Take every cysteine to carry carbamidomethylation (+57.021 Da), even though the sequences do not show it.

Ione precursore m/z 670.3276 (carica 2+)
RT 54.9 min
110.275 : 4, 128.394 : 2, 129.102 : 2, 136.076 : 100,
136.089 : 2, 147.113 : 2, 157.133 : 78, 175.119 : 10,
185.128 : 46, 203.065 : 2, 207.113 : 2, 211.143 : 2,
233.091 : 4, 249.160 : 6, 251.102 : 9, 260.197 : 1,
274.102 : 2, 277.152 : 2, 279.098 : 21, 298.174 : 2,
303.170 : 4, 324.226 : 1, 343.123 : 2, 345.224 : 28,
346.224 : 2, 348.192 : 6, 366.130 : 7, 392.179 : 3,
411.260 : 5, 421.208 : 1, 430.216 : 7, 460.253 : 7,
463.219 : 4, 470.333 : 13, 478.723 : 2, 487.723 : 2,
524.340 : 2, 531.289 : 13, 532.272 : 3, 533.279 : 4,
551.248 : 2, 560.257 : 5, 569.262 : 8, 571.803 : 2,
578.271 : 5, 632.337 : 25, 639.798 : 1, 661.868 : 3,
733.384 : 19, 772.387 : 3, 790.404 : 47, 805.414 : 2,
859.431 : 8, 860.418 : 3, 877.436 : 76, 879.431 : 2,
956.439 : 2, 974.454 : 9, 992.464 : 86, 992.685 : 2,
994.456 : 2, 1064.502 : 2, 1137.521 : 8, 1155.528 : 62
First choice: ALYDSGTTADGLR [secure]
Elemental formula: C56H90N16O22
Calculated monoisotopic mass: 1338.6416 Da
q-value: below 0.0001
Observed mass: 1338.641 Da
Residues whose order the peaks leave open: A1-L2, G11-L12
Peak identities:
| m/z | ion |
|---|---|
| 136.08 | Imm-Y |
| 157.13 | a2 |
| 175.12 | y1 |
| 185.13 | b2 |
| 203.07 | internal DS |
| 249.16 | internal LY-CO |
| 251.10 | internal YD-CO |
| 277.15 | internal LY |
| 279.10 | internal YD |
| 345.22 | y3 |
| 348.19 | b3 |
| 366.13 | internal YDS |
| 392.18 | internal LYD |
| 430.22 | y9-H2O^2 |
| 460.25 | y4 |
| 463.22 | b4 |
| 531.29 | y5 |
| 569.26 | y11-H2O^2 |
| 578.27 | y11^2 |
| 632.34 | y6 |
| 733.38 | y7 |
| 772.39 | y8-H2O |
| 790.40 | y8 |
| 859.43 | y9-H2O |
| 860.42 | y9-NH3 |
| 877.44 | y9 |
| 974.45 | y10-H2O |
| 992.46 | y10 |
| 1137.52 | y11-H2O |
| 1155.53 | y11 |

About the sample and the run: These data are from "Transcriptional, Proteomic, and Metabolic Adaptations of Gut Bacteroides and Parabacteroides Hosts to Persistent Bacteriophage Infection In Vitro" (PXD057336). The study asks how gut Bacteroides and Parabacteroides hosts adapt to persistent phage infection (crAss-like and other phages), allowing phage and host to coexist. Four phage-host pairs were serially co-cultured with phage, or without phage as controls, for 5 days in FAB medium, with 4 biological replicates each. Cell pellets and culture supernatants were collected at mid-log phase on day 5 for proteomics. The proteins had been digested by trypsin. The measurements used Orbitrap Exploris 480 as the mass spectrometer and HCD for fragmentation.